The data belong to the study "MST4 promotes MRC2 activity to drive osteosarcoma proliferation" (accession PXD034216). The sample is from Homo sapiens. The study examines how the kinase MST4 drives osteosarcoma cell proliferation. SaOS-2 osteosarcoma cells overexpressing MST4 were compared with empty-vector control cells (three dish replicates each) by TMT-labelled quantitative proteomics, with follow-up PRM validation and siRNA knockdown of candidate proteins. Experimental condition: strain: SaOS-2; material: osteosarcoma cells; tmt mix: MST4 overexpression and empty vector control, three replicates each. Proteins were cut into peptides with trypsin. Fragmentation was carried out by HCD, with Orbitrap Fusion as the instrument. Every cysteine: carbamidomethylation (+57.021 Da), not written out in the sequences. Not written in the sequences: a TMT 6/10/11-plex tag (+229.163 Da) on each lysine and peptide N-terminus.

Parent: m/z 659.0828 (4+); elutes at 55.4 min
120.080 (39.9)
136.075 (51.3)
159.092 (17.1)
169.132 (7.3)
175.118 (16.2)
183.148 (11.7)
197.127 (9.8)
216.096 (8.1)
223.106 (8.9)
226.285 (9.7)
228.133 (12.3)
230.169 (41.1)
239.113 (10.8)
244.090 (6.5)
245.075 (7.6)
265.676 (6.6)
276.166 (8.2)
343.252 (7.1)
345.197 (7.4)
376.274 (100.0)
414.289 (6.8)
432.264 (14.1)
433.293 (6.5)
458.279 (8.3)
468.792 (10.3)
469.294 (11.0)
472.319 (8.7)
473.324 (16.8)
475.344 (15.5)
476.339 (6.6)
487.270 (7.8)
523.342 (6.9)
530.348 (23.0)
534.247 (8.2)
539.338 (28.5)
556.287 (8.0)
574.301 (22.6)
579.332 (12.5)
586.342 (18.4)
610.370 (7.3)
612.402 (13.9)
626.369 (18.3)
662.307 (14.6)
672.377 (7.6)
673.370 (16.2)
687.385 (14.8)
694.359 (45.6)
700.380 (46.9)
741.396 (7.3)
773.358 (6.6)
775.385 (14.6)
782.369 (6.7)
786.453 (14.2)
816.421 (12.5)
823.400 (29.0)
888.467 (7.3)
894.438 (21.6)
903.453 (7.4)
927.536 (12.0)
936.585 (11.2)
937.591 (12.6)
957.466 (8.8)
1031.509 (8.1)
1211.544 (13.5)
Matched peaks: 175.12 -> y1; 276.17 -> y2; 534.25 -> y4; 662.31 -> y5; 775.39 -> y6; 888.47 -> y7; 345.20 -> b1; 487.27 -> b3; 574.30 -> b4; 687.39 -> b5; 816.42 -> b6; 903.45 -> b7; 1031.51 -> b8; 556.29 -> b4-H2O; 230.17 -> tag ion
Best candidate: DAASLESQLQDTQELLQEETR
Confidence: 0.99
Not ruled out: none found
Mods: only the fixed ones; Calculated monoisotopic mass: 2632.3031 Da; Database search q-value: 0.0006